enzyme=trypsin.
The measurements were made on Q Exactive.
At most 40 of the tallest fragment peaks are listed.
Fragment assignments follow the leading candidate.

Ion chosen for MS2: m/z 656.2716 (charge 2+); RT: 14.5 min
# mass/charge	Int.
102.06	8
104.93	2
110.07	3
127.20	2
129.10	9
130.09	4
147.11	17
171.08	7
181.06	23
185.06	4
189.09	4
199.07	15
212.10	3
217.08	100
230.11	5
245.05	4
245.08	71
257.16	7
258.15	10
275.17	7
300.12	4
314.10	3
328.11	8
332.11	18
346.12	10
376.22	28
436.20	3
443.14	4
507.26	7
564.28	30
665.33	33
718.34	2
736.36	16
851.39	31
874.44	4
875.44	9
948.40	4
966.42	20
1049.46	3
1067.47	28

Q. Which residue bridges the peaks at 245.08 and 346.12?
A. The separation is 101.04, consistent with threonine (T) at residue mass 101.05.

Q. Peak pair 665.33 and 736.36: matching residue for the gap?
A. The gap equals 71.03 and corresponds to alanine (A), which has a residue mass of 71.04.

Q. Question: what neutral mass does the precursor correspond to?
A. 1310.529 Da, calculated as (m/z − 1.00728) × 2.

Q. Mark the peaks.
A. 147.11 y_1; 275.17 y_2; 376.22 y_3; 507.26 y_4; 564.28 y_5; 665.33 y_6; 736.36 y_7; 851.39 y_8; 966.42 y_9; 1067.47 y_10; 245.08 b_2; 346.12 b_3; 129.10 y_1-H2O; 130.09 y_1-NH3; 257.16 y_2-H2O; 258.15 y_2-NH3; 948.40 y_9-H2O; 1049.46 y_10-H2O; 328.11 b_3-H2O; 443.14 b_4-H2O; 217.08 a_2; 212.10 internal TQ-H2O; 230.11 internal TQ; 314.10 internal TDD-H2O; 332.11 internal TDD; 102.06 imm E

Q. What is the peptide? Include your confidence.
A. DETDDATGMTQK [confident]

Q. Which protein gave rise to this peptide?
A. DNA-directed RNA polymerase subunit beta' (rpoC, A1B017), residues 1044 to 1055.

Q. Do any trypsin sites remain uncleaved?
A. The peptide contains none.

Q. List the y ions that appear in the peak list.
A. y1, y2, y3, y4, y5, y6, y7, y8, y9 and y10.